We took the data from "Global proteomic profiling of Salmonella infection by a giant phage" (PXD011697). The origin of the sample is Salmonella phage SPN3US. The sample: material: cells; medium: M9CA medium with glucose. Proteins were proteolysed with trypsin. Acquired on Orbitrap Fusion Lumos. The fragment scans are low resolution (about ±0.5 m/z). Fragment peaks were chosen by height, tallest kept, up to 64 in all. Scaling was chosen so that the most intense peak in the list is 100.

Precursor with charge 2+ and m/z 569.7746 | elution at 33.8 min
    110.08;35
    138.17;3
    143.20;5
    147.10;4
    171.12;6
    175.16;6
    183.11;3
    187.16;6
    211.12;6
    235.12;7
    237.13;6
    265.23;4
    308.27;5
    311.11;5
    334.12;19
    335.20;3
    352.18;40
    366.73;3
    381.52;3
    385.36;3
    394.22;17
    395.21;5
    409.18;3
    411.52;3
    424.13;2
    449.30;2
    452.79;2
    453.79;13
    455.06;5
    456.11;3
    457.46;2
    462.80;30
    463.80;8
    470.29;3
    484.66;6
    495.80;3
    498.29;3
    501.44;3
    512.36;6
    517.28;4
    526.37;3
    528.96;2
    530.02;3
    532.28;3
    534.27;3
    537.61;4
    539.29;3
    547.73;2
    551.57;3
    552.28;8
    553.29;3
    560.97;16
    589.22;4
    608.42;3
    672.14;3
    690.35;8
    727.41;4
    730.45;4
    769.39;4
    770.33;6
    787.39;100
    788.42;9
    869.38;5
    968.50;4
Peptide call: DVHPTH(cam)YGR
Estimated probability: 0.75
Competing matches: none found
Peak labels: y1 175.16 | y3 395.21 | y4 589.22 | y5 690.35 | y6 787.39 | y6^2 394.22 | y7^2 462.80 | b3 352.18 | b4 449.30 | y6-H2O 769.39 | y6-NH3 770.33 | y7-H2O^2 453.79 | b3-H2O 334.12 | b5-H2O 532.28 | a2 187.16 | prec-H2O^2 560.97 | imm H 110.08 | y6 13C 788.42